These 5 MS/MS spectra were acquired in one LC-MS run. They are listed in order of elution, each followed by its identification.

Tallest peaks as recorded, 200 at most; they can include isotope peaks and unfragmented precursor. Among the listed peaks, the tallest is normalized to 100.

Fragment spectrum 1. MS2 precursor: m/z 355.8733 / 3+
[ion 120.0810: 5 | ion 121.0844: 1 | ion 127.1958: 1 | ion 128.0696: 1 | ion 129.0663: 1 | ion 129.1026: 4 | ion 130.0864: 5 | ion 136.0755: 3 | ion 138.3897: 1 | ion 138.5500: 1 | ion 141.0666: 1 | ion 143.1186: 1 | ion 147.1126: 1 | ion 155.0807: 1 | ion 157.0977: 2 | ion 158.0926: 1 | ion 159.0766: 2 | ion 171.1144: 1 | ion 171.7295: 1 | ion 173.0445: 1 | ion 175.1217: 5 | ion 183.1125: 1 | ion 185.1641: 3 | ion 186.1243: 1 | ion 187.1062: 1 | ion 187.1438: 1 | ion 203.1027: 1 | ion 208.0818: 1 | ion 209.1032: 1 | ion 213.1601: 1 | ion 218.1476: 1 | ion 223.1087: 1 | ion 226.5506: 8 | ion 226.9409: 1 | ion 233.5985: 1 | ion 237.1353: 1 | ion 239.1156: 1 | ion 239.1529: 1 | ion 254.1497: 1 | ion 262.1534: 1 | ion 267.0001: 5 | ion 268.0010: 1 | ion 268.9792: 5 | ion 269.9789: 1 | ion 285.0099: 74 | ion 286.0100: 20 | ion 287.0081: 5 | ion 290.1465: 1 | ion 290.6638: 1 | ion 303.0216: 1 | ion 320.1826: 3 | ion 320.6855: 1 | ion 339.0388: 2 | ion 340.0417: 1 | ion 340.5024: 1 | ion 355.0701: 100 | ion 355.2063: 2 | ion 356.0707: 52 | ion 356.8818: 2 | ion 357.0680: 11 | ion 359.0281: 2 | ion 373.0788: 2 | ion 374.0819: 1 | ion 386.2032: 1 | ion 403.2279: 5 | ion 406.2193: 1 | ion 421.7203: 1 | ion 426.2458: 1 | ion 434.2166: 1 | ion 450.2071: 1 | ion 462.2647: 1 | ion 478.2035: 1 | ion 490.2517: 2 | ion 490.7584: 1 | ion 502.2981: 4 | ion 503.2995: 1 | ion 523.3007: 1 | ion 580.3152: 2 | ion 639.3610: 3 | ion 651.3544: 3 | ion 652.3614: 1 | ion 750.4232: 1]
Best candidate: TTIVAGPAHAK
Reliability: 0.90
Lower-ranked matches: none
Monoisotopic mass: 1064.5978 Da
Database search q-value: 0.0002
Matched peaks:
129.1026	y1-H2O
130.0864	y1-NH3
147.1126	y1
203.1027	b2
218.1476	y2
262.1534	y5^2
290.6638	y6^2
426.2458	y4
523.3007	y5
580.3152	y6
651.3544	y7
652.3614	y7 isotope
750.4232	y8

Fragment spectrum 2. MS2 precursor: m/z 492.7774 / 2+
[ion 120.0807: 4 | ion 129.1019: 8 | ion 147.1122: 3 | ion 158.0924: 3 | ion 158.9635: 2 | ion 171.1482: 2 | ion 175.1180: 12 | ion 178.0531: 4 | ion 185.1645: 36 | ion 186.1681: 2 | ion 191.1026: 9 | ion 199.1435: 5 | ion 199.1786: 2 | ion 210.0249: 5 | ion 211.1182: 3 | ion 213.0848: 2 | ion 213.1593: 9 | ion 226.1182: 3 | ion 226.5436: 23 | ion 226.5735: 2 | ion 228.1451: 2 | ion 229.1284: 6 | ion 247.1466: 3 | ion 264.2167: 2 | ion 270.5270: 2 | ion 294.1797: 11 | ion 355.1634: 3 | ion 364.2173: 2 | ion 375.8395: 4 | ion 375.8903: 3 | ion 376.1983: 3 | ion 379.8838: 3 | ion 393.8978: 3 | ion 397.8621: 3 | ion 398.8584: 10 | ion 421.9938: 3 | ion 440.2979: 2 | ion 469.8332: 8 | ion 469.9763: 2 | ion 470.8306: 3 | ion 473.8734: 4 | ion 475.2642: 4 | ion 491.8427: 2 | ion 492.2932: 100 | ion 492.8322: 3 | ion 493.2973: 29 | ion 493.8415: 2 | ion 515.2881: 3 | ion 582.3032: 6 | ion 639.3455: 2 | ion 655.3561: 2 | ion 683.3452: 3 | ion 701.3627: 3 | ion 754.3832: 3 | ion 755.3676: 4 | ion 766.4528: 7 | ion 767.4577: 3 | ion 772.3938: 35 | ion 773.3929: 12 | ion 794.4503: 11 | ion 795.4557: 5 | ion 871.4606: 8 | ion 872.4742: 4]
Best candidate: LVARPQETA
Reliability: 0.99
Lower-ranked matches: none
Monoisotopic mass: 983.5400 Da
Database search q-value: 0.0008
Matched peaks:
185.1645	a2
186.1681	a2 isotope
191.1026	y2
213.1593	b2
355.1634	int(PQE)
440.2979	b4
683.3452	y6-H2O
701.3627	y6
754.3832	y7-H2O
755.3676	y7-NH3
766.4528	a7
767.4577	a7 isotope
772.3938	y7
773.3929	y7 isotope
794.4503	b7
795.4557	b7 isotope
871.4606	y8

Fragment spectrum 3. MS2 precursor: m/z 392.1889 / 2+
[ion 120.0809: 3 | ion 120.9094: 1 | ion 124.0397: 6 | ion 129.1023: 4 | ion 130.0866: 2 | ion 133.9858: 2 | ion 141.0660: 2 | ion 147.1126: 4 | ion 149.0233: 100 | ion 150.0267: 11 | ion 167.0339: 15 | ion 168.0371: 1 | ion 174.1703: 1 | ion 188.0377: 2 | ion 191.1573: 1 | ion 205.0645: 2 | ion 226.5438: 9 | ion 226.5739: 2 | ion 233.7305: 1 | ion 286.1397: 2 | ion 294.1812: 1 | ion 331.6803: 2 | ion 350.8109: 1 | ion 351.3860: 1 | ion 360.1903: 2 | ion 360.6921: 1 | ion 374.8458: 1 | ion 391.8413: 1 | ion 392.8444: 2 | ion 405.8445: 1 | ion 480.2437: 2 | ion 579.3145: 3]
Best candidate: GM[Oxidation]VDAFK
Reliability: 0.90
Lower-ranked matches: none
Monoisotopic mass: 782.3633 Da
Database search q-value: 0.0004
Matched peaks:
120.0809	imm. F
129.1023	y1-H2O
130.0866	y1-NH3
141.0660	b2-CH4SO
147.1126	y1
205.0645	b2
294.1812	y2
360.1903	p-CH4SO^2
360.6921	p-CH4SO^2 isotope
480.2437	y4
579.3145	y5

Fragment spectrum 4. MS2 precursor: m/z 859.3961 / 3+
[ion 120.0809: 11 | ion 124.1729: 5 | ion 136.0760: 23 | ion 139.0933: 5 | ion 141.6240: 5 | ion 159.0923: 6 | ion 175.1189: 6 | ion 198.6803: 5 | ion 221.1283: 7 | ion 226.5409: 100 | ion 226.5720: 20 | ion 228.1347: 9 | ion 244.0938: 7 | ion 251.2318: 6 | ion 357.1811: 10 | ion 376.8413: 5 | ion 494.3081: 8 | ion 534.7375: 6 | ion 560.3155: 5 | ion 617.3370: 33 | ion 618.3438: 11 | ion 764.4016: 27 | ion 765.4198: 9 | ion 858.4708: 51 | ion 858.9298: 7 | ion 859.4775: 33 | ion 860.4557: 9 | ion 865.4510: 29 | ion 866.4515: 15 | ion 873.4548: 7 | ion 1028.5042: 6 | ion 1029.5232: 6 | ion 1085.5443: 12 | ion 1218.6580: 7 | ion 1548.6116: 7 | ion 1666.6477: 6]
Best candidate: LNEIDFHYSDAGEGYTFGGIQSR
Reliability: 0.90
Lower-ranked matches: none
Monoisotopic mass: 2575.1615 Da
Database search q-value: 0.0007
Matched peaks:
120.0809	imm. F
136.0760	imm. Y
175.1189	y1
228.1347	b2
244.0938	int(NE)
357.1811	b3
560.3155	y5
617.3370	y6
618.3438	y6 isotope
764.4016	y7
865.4510	y8
866.4515	y8 isotope
1028.5042	y9
1085.5443	y10

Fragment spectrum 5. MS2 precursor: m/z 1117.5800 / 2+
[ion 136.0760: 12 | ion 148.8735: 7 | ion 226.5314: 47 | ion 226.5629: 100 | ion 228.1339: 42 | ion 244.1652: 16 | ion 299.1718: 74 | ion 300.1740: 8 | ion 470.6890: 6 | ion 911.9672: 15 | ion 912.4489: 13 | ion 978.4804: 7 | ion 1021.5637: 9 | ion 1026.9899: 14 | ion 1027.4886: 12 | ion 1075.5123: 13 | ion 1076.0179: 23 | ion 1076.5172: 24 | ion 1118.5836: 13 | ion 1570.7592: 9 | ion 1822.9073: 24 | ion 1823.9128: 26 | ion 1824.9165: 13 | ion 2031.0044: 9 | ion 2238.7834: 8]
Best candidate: LNALPGVSC[Carbamidomethyl]VDSPGALYLYPK
Reliability: 0.90
Lower-ranked matches: none
Monoisotopic mass: 2233.1453 Da
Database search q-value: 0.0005
Matched peaks:
136.0760	imm. Y
228.1339	b2
244.1652	y2
299.1718	b3
300.1740	b3 isotope
911.9672	y17^2
912.4489	b9
1021.5637	y9
1822.9073	y17
1823.9128	y17 isotope
1824.9165	y17 2nd isotope

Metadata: This one is from Fomitopsis pinicola. Digestion: trypsin. Recorded on Orbitrap Exploris 480.